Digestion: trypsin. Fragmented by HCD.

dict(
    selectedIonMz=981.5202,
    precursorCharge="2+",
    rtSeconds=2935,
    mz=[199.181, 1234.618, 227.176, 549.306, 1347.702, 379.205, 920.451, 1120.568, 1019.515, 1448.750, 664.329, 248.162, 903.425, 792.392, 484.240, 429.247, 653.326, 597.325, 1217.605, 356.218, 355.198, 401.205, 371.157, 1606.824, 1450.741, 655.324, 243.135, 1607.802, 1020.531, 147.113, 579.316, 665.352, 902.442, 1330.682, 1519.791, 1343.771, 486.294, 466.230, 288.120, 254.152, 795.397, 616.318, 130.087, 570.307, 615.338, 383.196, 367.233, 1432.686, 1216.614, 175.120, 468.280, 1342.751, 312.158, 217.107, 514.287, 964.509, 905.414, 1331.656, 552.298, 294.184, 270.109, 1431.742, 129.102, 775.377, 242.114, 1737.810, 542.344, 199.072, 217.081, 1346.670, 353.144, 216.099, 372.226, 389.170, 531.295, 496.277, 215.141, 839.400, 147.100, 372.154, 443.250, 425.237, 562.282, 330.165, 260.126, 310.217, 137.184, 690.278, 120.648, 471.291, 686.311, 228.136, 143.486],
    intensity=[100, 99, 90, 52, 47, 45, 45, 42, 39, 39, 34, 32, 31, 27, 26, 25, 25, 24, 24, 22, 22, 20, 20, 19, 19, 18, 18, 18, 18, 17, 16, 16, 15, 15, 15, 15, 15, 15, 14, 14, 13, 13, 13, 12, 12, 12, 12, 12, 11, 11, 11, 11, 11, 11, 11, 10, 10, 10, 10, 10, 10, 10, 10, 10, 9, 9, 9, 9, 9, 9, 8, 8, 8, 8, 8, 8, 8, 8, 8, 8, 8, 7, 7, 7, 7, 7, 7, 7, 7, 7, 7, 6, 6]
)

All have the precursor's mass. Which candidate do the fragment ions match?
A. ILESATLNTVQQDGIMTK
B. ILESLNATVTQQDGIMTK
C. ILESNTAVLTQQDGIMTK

Answer: A

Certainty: confident, 99%
What each peak is:
| m/z | ion |
|---|---|
| 147.113 | y(1) |
| 248.162 | y(2) |
| 379.205 | y(3) |
| 549.306 | y(5) |
| 664.329 | y(6) |
| 792.392 | y(7) |
| 920.451 | y(8) |
| 1019.515 | y(9) |
| 1120.568 | y(10) |
| 1234.618 | y(11) |
| 1347.702 | y(12) |
| 1448.750 | y(13) |
| 1519.791 | y(14) |
| 1606.824 | y(15) |
| 227.176 | b(2) |
| 356.218 | b(3) |
| 443.250 | b(4) |
| 514.287 | b(5) |
| 615.338 | b(6) |
| 129.102 | y(1)-H2O |
| 130.087 | y(1)-NH3 |
| 531.295 | y(5)-H2O |
| 775.377 | y(7)-NH3 |
| 902.442 | y(8)-H2O |
| 903.425 | y(8)-NH3 |
| 1216.614 | y(11)-H2O |
| 1217.605 | y(11)-NH3 |
| 1330.682 | y(12)-NH3 |
| 665.352 | y(12)-H2O^2 |
| 1431.742 | y(13)-NH3 |
| 795.397 | y(15)-NH3^2 |
| 425.237 | b(4)-H2O |
| 496.277 | b(5)-H2O |
| 597.325 | b(6)-H2O |
| 199.181 | a(2) |
| 486.294 | a(5) |
| 199.072 | int. ES-H2O |
| 215.141 | int. TL |
| 216.099 | int. NT |
| 217.081 | int. ES |
| 228.136 | int. LN |
| 242.114 | int. SAT-H2O |
| 243.135 | int. LE |
| 260.126 | int. SAT |
| 270.109 | int. ESA-H2O |
| 288.120 | int. ESA |
| 312.158 | int. LES-H2O |
| 330.165 | int. LES |
| 372.154 | int. QQD |
| 389.170 | int. ESAT |
| 401.205 | int. LESA |